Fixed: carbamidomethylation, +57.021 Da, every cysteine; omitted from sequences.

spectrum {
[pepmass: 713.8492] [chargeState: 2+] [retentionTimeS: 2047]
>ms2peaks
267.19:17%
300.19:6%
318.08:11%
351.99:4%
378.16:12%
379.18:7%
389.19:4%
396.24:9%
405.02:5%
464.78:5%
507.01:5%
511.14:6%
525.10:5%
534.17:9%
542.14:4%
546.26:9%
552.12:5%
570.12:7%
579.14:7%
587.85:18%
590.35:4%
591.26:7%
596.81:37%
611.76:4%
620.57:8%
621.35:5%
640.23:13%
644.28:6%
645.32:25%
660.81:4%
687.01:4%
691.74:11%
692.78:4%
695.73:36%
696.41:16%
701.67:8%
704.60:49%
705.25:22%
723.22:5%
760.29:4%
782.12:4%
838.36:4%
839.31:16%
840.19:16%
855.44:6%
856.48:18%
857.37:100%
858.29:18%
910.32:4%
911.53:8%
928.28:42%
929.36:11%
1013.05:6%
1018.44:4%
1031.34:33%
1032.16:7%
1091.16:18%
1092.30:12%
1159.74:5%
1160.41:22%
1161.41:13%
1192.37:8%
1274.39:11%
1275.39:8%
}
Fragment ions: 267.19 [y2], 396.24 [y3], 511.14 [y4], 645.32 [y5], 760.29 [y6], 857.37 [y7], 928.28 [y8], 464.78 [y8++], 546.26 [y9++], 1192.37 [y10], 596.81 [y10++], 640.23 [y11++], 570.12 [b5], 782.12 [b7], 1031.34 [b9], 1160.41 [b10], 1274.39 [b11], 378.16 [y3-H2O], 839.31 [y7-H2O], 910.32 [y8-H2O], 587.85 [y10-H2O++], 318.08 [b3-H2O], 552.12 [b5-H2O], 542.14 [a5], 704.60 [prec-H2O++], 858.29 [y7 M+1], 929.36 [y8 M+1], 1032.16 [b9 M+1], 1161.41 [b10 M+1], 1275.39 [b11 M+1]
Peptide: FSTYAPDK(+6.02)DENK(+6.02) (0.99)
PTMs: a heavy SILAC label on K8 and a heavy SILAC label on K12; Elemental formula: C50[13C]12H91N15O23; Theoretical neutral mass: 1425.6815 Da; Intensity explained: 64%; Bond coverage: 11 of 11; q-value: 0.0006; Source protein: Zinc finger CCCH domain-containing protein 15 (Zc3h15, Q3TIV5); Residues: 355-366; Neutral mass: 1425.684 Da; Residues the ladder does not order: none

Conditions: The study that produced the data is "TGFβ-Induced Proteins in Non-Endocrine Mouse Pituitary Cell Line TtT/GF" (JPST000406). Sampled organism(s): Mus musculus. Sample conditions: strain: TtT/GF; material: cultured cells; silac mix: vehicle (light) and TGFβ (heavy); fraction: fraction 4. Digestion: trypsin. Analysis was carried out on LTQ Orbitrap. Fragment masses are of low resolution, good to about 0.5 m/z.